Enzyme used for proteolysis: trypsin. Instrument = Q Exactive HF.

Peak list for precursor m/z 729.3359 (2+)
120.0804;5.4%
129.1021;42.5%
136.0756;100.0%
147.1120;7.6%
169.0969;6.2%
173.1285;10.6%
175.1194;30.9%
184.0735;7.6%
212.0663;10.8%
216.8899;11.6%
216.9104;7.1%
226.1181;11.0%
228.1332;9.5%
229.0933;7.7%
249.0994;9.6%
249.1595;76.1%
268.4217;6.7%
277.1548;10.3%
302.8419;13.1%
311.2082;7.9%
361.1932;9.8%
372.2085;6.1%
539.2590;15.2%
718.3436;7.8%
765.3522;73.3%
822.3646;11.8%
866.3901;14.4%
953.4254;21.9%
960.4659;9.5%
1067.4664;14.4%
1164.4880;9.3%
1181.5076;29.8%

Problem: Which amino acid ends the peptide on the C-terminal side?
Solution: R, arginine.

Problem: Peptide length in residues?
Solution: It has 12 residues.

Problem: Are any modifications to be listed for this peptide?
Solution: No, there is none to report.

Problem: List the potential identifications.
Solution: YINNSTPENSYR
Est. probability: 99%

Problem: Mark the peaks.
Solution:
Y immonium	136.0756
y1	175.1194
internal IN	228.1332
internal NN	229.0933
a2	249.1595
b2	277.1548
y4	539.2590
y6	765.3522
y7	866.3901
y8	953.4254
y9	1067.4664
y10-NH3	1164.4880
y10	1181.5076

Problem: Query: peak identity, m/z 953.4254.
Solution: Peak m/z 953.4254 -> y8: the last 8 residues (STPENSYR), charge 1+.

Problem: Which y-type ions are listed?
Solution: y1, y4, y6, y7, y8, y9 and y10.